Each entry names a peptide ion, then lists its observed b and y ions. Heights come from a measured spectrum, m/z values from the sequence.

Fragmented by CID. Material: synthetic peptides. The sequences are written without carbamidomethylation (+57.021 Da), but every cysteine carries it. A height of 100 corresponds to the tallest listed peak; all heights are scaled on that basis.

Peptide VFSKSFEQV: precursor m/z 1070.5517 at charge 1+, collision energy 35
334.176 2 b3
462.271 7 b4
522.256 2 y4
549.303 22 b5
609.288 3 y5
696.372 30 b6
737.383 26 y6
824.415 56 y7
825.414 100 b7
953.473 84 b8
971.483 19 y8

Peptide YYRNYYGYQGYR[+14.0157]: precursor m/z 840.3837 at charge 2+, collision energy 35
327.134 5 b2
352.198 6 y2
379.185 2 y6++
409.219 12 y3
460.717 2 y7++
483.235 27 b3
537.278 17 y4
542.248 1 y8++
572.248 1 b8++
597.278 19 b4
599.270 2 y9++
636.278 36 b9++
664.788 18 b10++
677.320 18 y10++
700.341 18 y5
746.320 1 b11++
757.363 83 y6
758.852 33 y11++
760.341 21 b5
920.426 88 y7
923.405 34 b6
980.426 20 b7
1083.489 66 y8
1143.489 36 b8
1197.532 100 y9
1271.548 36 b9
1328.569 30 b10
1491.633 59 b11

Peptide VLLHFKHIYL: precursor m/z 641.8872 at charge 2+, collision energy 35
213.160 4 b2
295.165 22 y2
326.244 3 b3
369.737 1 b6++
408.249 2 y3
410.739 3 y6++
438.266 3 b7++
463.303 9 b4
479.269 20 y7++
494.808 40 b8++
535.811 26 y8++
545.308 24 y4
576.340 100 b9++
592.353 5 y9++
610.371 24 b5
673.403 6 y5
738.466 9 b6
820.472 13 y6
957.531 10 y7
988.609 32 b8
1070.615 4 y8

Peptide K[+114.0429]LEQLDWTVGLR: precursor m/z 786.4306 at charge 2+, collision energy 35
288.203 4 y2
345.224 33 y3
356.229 28 b2
444.293 21 y4
485.272 37 b3
514.264 1 b7++
544.298 2 y9++
545.341 42 y5
564.788 3 b8++
608.820 1 y10++
613.330 19 b4
614.322 4 b9++
642.833 2 b10++
665.362 4 y11++
699.375 3 b11++
726.414 36 b5
731.420 80 y6
841.441 38 b6
846.447 82 y7
959.531 57 y8
1027.521 23 b7
1087.589 64 y9
1128.568 12 b8
1216.632 100 y10
1227.637 32 b9
1284.658 4 b10
1329.716 7 y11
1397.742 16 b11

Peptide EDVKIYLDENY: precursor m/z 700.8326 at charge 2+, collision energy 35
245.077 12 b2
296.124 30 y2
344.145 14 b3
425.167 31 y3
472.240 22 b4
488.753 3 b8++
529.264 3 y8++
540.194 64 y4
553.274 10 b9++
578.798 11 y9++
585.324 45 b5
610.296 73 b10++
636.311 34 y10++
653.278 65 y5
748.388 64 b6
816.341 55 y6
861.472 100 b7
929.425 23 y7
976.499 42 b8
1057.520 17 y8
1105.541 50 b9
1156.589 8 y9
1219.584 24 b10
1271.615 4 y10

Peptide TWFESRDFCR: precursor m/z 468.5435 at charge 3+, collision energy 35
288.134 18 b2
404.193 1 b6++
420.693 4 y6++
435.203 1 b3
485.214 5 y7++
558.748 100 y8++
651.788 4 y9++

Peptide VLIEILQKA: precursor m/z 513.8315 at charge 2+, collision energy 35
213.160 4 b2
218.150 4 y2
326.244 3 b3
346.208 2 y3
455.286 44 b4
459.293 20 y4
464.297 8 y8++
469.308 100 b8++
568.370 4 b5
572.377 1 y5
681.455 4 b6
701.419 3 y6
809.513 11 b7
814.503 8 y7
937.608 1 b8

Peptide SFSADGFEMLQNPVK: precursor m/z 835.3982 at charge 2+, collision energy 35
322.140 4 b3
343.234 38 y3
393.177 2 b4
415.234 2 y7++
457.277 67 y4
508.204 14 b5
553.289 2 y9++
565.225 5 b6
585.336 59 y5
639.313 4 y11++
674.832 6 y12++
698.420 65 y6
712.294 15 b7
718.348 46 y13++
791.882 4 y14++
829.460 25 y7
841.336 2 b8
958.503 100 y8
972.377 16 b9
1085.461 23 b10
1105.571 27 y9
1162.593 75 y10
1213.519 45 b11
1277.620 43 y11
1327.562 37 b12
1348.657 14 y12
1424.615 2 b13
1435.689 15 y13
1523.683 16 b14

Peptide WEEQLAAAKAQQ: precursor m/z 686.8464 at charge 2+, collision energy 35
275.135 4 y2
316.129 20 b2
346.172 8 y3
445.172 16 b3
474.267 64 y4
514.264 4 b9++
529.285 8 y10++
545.304 68 y5
549.783 4 b10++
573.230 28 b4
593.807 4 y11++
613.812 64 b11++
616.341 100 y6
757.352 32 b6
800.462 40 y8
828.389 32 b7
899.426 44 b8
928.521 16 y9
1027.521 16 b9
1057.564 32 y10
1098.558 24 b10
1226.616 48 b11

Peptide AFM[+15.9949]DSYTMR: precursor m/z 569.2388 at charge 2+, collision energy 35
175.119 4 y1
219.113 12 b2
285.639 1 y4++
306.159 13 y2
366.148 13 b3
407.207 31 y3
460.186 100 y7++
481.175 15 b4
533.720 29 y8++
657.302 23 y5
731.271 13 b6
772.329 72 y6
832.318 5 b7
919.365 98 y7
963.359 4 b8

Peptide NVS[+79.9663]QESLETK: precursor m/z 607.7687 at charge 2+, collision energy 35
214.119 23 b2
248.160 18 y2
377.203 17 y3
381.117 5 b3
490.287 10 y4
509.176 4 b4
550.747 25 y9++
577.319 28 y5
638.218 12 b5
706.362 20 y6
725.250 3 b6
834.420 17 y7
838.334 6 b7
967.377 10 b8
1001.419 100 y8
1068.425 3 b9

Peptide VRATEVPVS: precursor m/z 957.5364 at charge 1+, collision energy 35
302.171 2 y3
327.214 1 b3
401.239 5 y4
428.262 6 b4
557.304 97 b5
656.373 56 b6
753.425 9 b7
852.494 100 b8
858.468 4 y8

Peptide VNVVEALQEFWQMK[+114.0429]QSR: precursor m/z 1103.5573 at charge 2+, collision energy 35
313.187 3 b3
390.210 23 y3
412.255 4 b4
541.298 7 b5
612.335 12 b6
612.801 4 y8++
632.347 54 y4
725.419 20 b7
741.351 3 y10++
763.388 77 y5
833.412 7 y12++
853.478 15 b8
891.447 100 y6
897.933 14 y13++
947.467 19 y14++
972.985 4 b15++
982.520 35 b9
997.002 14 y15++
1016.501 3 b16++
1054.023 2 y16++
1077.526 94 y7
1129.589 23 b10
1224.594 80 y8
1315.668 25 b11
1353.637 77 y9
1443.727 14 b12
1481.695 76 y10
1574.767 16 b13
1594.779 30 y11
1665.817 23 y12
1794.859 14 y13
1816.905 12 b14
1893.928 2 y14
1944.964 7 b15

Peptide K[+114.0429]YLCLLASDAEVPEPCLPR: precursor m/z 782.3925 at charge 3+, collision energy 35
272.172 2 y2
321.673 3 y5++
385.256 1 y3
406.208 1 b2
434.721 25 y7++
484.255 5 y8++
519.293 1 b3
545.286 1 y4
589.797 1 b9++
625.316 3 b10++
642.339 16 y5
679.323 1 b4
689.837 12 b11++
720.843 1 y13++
739.371 55 b12++
771.382 3 y6
792.407 3 b5
852.419 5 b14++
868.435 100 y7
905.491 5 b6
967.503 5 y8
976.528 4 b7
980.961 1 b16++
1037.503 9 b17++
1063.560 1 b8
1096.546 2 y9
1378.667 2 b11
1477.736 8 b12